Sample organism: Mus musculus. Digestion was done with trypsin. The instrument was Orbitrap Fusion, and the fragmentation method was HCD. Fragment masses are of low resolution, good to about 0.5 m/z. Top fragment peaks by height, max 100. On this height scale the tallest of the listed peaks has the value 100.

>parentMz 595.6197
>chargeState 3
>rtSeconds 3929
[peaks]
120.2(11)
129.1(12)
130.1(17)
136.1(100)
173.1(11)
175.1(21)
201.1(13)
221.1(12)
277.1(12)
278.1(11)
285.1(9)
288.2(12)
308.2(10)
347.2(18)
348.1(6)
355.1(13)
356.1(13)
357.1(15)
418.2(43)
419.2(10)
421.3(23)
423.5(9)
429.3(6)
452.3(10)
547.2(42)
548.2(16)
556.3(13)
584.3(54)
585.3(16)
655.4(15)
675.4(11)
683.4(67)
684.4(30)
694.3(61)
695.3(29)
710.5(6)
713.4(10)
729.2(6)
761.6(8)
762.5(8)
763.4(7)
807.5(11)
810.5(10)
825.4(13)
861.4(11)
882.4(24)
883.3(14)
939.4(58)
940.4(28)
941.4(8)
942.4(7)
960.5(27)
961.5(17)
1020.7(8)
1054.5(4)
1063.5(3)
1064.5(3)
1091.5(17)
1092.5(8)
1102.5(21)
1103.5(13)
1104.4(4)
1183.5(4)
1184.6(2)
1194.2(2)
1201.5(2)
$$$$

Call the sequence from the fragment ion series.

The precursor, m/z 595.6197 with charge state 3+, has neutral mass 1783.837 Da.

The y ions, taken from the C-terminus, build up from water plus a proton (19.018):
y1 175.1: +156.1 = R
y3 347.2: +172.1 = a gap, perhaps A + T, or D + G
y4 418.2: +71.0 = A
y5 547.2: +129.0 = E
y6 694.3: +147.1 = F
y7 825.4: +131.1 = M
y8 882.4: +57.0 = G
y9 939.4: +57.0 = G
y10 1102.5: +163.1 = Y
y11 1201.5: +99.0 = V
Gap from the last y ion to MH+: 583.3 = a gap, left open

The b-ion series, read from the N-terminus, with a start of 1.007 (one proton):
b ion 308.2: +307.2 = a gap, left open
b ion 421.3: +113.1 = L/I
b ion 584.3: +163.0 = Y
b ion 683.4: +99.1 = V
b ion 960.5: +277.1 = a gap, perhaps N + Y
b ion 1091.5: +131.0 = M

Together the steps give {307.2}LYVYGGMFEA{172.1}R, with each open stretch written as its mass. L stands for leucine or isoleucine, which have the same mass.

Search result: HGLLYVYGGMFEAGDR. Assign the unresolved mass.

Gap 307.2 -> HGL (307.164)
Gap 172.1 -> GD (172.048)
Total: 1783.835 Da calculated, 1783.837 Da from the precursor.

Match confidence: 0.99
Fragment annotation: 175.1 [y(1)] | 347.2 [y(3)] | 418.2 [y(4)] | 547.2 [y(5)] | 694.3 [y(6)] | 825.4 [y(7)] | 882.4 [y(8)] | 939.4 [y(9)] | 1102.5 [y(10)] | 1201.5 [y(11)] | 308.2 [b(3)] | 421.3 [b(4)] | 584.3 [b(5)] | 683.4 [b(6)] | 452.3 [b(8)^2] | 960.5 [b(9)] | 1091.5 [b(10)] | 1183.5 [y(11)-H2O] | 675.4 [b(12)-H2O^2] | 556.3 [a(5)] | 655.4 [a(6)] | 120.2 [imm F] | 136.1 [imm Y] | 419.2 [y(4) M+1] | 548.2 [y(5) M+1] | 585.3 [b(5) M+1] | 695.3 [y(6) M+1] | 883.3 [y(8) M+1] | 940.4 [y(9) M+1] | 961.5 [b(9) M+1] | 1092.5 [b(10) M+1] | 1103.5 [y(10) M+1] | 1184.6 [y(11)-H2O M+1]